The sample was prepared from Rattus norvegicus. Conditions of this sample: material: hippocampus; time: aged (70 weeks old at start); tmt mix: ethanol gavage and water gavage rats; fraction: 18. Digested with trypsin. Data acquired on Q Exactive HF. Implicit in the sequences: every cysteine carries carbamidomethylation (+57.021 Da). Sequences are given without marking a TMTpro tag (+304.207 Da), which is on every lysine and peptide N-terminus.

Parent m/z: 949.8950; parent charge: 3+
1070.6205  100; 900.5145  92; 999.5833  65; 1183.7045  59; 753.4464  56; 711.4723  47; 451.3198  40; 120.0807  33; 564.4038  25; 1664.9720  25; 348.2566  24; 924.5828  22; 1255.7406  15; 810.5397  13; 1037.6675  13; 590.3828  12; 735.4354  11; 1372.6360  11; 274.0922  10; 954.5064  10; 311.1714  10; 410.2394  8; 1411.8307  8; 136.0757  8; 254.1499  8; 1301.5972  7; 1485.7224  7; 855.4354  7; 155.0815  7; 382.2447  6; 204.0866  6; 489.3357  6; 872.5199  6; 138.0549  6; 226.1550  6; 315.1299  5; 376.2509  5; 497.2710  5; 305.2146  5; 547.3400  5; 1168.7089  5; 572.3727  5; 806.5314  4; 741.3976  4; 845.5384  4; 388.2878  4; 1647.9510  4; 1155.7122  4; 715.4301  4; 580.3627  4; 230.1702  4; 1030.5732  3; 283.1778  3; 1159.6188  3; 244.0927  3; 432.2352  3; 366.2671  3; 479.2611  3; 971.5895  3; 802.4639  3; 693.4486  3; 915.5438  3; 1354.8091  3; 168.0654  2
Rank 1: ALTYFVALPGVGVSMLNVFLK 99%
Modifications: only the fixed ones; Protein match: Cytochrome c oxidase subunit 6A1, mitochondrial (Cox6a1, P10818); Protein positions: 42-62; Species: Rattus norvegicus; Precursor neutral mass: 2846.663 Da
Peaks accounted for:
* 451.3198 = y1
* 564.4038 = y2
* 711.4723 = y3
* 810.5397 = y4
* 924.5828 = y5
* 1037.6675 = y6
* 1168.7089 = y7
* 1255.7406 = y8
* 1354.8091 = y9
* 1411.8307 = y10
* 1664.9720 = y13
* 376.2509 = b1
* 489.3357 = b2
* 590.3828 = b3
* 753.4464 = b4
* 900.5145 = b5
* 999.5833 = b6
* 1070.6205 = b7
* 1183.7045 = b8
* 1647.9510 = y13-NH3
* 572.3727 = b3-H2O
* 735.4354 = b4-H2O
* 348.2566 = a1
* 872.5199 = a5
* 971.5895 = a6
* 1155.7122 = a8
* 155.0815 = internal-PG
* 254.1499 = internal-PGV
* 311.1714 = internal-PGVG
* 410.2394 = internal-PGVGV
* 497.2710 = internal-PGVGVS
* 120.0807 = imm(F)
* 136.0757 = imm(Y)
* 305.2146 = whole tag